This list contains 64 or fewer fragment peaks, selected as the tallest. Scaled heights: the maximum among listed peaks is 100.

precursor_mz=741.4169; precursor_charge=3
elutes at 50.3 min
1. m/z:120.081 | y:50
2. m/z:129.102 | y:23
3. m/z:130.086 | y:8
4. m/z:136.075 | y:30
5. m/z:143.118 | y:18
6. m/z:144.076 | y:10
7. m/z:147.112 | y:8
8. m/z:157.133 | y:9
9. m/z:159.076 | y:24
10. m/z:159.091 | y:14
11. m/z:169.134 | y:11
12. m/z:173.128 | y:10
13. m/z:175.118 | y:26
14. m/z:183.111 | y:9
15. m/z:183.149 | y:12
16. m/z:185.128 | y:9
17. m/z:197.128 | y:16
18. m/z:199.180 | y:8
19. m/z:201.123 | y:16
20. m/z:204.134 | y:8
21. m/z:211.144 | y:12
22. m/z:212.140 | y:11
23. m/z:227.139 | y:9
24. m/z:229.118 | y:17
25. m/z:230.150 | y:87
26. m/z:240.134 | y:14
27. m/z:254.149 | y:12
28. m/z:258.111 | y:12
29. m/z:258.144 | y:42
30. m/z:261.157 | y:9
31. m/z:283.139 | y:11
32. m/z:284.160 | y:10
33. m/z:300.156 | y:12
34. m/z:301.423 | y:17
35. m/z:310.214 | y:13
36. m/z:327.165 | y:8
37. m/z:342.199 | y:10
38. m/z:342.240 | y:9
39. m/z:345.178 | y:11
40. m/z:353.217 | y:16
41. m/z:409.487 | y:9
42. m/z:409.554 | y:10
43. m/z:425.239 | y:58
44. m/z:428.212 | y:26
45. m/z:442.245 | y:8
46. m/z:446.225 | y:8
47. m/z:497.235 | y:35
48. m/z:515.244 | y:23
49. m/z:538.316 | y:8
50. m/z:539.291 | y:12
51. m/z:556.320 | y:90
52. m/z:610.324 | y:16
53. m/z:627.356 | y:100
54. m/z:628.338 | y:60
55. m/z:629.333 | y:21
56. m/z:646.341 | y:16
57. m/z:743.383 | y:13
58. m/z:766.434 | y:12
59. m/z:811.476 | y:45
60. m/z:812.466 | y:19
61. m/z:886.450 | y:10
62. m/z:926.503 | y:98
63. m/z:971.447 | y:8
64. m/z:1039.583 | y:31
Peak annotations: 175.118 [y1] | 556.320 [y5] | 627.356 [y6] | 811.476 [y8] | 926.503 [y9] | 1039.583 [y10] | 258.144 [b2] | 345.178 [b3] | 446.225 [b4] | 646.341 [b6] | 743.383 [b7] | 442.245 [y4-NH3] | 539.291 [y5-NH3] | 610.324 [y6-NH3] | 240.134 [b2-H2O] | 327.165 [b3-H2O] | 428.212 [b4-H2O] | 515.244 [b5-H2O] | 628.338 [b6-H2O] | 230.150 [a2] | 157.133 [int AI-CO] | 169.134 [int PV-CO] | 173.128 [int IS-CO] | 183.111 [int IS-H2O] | 183.149 [int LP-CO] | 185.128 [int AI] | 197.128 [int PV] | 201.123 [int IS] | 211.144 [int LP] | 229.118 [int LD] | 283.139 [int APN] | 300.156 [int IDA] | 310.214 [int LPV] | 342.199 [int LDL] | 353.217 [int AIAP] | 425.239 [int PVLD]
What it could be:
- (+57.02)-SISTSLPVLDLIDAIAPNAVR, probability 75%
Measured neutral mass: 2221.229 Da

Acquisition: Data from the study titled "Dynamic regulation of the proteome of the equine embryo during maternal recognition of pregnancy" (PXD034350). Organism(s): Equus caballus. Experimental condition: material: embryo (conceptus). Digestion of the proteins employed trypsin. Note that the data were acquired on Q Exactive HF with HCD fragmentation.